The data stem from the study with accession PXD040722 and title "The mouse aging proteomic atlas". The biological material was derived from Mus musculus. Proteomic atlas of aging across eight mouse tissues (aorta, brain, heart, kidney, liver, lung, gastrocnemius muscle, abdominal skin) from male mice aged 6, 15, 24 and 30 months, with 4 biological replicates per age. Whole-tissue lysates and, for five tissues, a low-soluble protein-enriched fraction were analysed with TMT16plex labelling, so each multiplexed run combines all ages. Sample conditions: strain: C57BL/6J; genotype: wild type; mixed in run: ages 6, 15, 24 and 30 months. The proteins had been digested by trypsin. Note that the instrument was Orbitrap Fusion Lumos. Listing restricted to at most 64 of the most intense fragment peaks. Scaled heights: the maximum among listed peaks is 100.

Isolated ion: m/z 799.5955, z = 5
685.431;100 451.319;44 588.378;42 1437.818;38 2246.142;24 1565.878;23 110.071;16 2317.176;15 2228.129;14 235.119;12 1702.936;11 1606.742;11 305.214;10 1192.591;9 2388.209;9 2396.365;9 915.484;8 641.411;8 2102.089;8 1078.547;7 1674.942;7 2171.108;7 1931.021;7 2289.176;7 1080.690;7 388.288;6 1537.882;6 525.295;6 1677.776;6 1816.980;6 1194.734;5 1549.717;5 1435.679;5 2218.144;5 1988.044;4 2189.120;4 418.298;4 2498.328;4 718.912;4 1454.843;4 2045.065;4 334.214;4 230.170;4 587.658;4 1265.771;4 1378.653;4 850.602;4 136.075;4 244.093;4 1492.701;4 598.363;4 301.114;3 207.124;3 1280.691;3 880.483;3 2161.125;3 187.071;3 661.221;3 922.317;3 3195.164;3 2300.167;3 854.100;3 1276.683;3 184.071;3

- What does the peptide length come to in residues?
  34 residues long.

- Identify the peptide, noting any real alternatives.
  * [+304.2071]-LK[+304.2071]TENAGDQHGGGGGGGSGAAGGGGGENYDDPHK[+304.2071] (confidence 99%)

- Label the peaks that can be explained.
  y_3 685.431
y_1 451.319
y_2 588.378
b_8 1437.818
b_19 2246.142
b_9 1565.878
H immonium 110.071
b_20 2317.176
b_19-18 2228.129
internal-PH 235.119
b_10 1702.936
y_13 1606.742
tag ion 305.214
y_7 1192.591
b_21 2388.209
y_5 915.484
b_17 2102.089
y_6 1078.547
a_10 1674.942
b_18-18 2171.108
b_14 1931.021
a_20 2289.176
b_4 1080.690
a_9 1537.882
y_14 1677.776
b_12 1816.980
b_5 1194.734
y_12 1549.717
y_10 1435.679
a_19 2218.144
b_15 1988.044
b_18 2189.120
b_1 418.298
b_16 2045.065
b_6 1265.771
y_9 1378.653
b_2 850.602
Y immonium 136.075
internal-EN 244.093
y_11 1492.701
internal-GDQ 301.114
internal-PH-28 207.124
b_11^2 880.483
a_18 2161.125
internal-GE 187.071
b_20-17 2300.167

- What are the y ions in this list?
  y1, y2, y3, y5, y6, y7, y9, y10, y11, y12, y13 and y14.

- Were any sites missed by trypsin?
  1 found, after K2.

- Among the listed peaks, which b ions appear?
  b1, b2, b4, b5, b6, b8, b9, b10, b11, b12, b14, b15, b16, b17, b18, b19, b20 and b21.

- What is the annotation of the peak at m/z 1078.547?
  m/z 1078.547 is y_6: the last 6 residues (YDDPHK), charge 1+.